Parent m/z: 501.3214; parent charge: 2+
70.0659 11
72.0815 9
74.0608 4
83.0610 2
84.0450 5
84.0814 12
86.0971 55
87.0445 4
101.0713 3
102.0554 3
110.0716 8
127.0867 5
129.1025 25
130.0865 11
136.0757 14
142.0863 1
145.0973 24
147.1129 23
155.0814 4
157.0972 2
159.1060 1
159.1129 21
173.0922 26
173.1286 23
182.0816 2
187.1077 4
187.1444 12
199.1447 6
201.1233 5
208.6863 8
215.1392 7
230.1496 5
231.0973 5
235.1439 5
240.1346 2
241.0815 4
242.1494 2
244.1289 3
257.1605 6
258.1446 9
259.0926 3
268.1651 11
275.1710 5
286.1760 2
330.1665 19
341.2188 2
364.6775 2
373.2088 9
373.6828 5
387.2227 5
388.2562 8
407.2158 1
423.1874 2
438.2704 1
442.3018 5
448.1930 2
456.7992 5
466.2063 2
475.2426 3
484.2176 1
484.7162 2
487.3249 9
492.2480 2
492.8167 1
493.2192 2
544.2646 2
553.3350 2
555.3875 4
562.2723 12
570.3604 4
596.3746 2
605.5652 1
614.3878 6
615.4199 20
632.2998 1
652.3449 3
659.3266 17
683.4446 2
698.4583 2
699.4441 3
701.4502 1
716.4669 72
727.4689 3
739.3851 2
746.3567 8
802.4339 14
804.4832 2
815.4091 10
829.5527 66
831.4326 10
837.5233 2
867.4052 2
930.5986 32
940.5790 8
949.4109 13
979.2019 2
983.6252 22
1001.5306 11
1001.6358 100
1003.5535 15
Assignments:
  147.1129 y1
  275.1710 y2
  388.2562 y3
  487.3249 y4
  615.4199 y5
  716.4669 y6
  829.5527 y7
  930.5986 y8
  173.0922 b2
  286.1760 b3
  387.2227 b4
  614.3878 b6
  727.4689 b7
  129.1025 y1-H2O
  130.0865 y1-NH3
  257.1605 y2-H2O
  258.1446 y2-NH3
  698.4583 y6-H2O
  699.4441 y6-NH3
  456.7992 y8-H2O++
  155.0814 b2-H2O
  268.1651 b3-H2O
  596.3746 b6-H2O
  837.5233 b8-H2O
  145.0973 a2
  1001.6358 prec
  187.1444 int. TI-CO
  215.1392 int. TI
  230.1496 int. TK
  242.1494 int. LQ
  341.2188 int. VLQ
  442.3018 int. ITKV
  72.0815 immonium V
  74.0608 immonium T
  84.0450 immonium Q-NH3
  84.0814 immonium K-NH3
  86.0971 immonium L/I
  101.0713 immonium Q
Shortlist:
1. ATITKVLQK (0.99)
PTMs: none
Monoisotopic mass: 1000.6281 Da
Mass error: +0.2 ppm
Bonds covered: 8 of 8
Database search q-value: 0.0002
Source protein: 3'-5' exoribonuclease HELZ2 (HELZ2, Q9BYK8)
Residues: 1561-1569
Protein's organism: Homo sapiens
Precursor neutral mass: 1000.628 Da

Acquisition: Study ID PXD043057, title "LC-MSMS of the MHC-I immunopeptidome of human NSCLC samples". The analysed material came from Homo sapiens. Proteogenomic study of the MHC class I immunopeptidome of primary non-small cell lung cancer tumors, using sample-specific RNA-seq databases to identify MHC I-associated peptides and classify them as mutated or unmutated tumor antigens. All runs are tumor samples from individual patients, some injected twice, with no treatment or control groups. The peptides were analyzed without enzymatic digestion. Source instrument: orbitrap.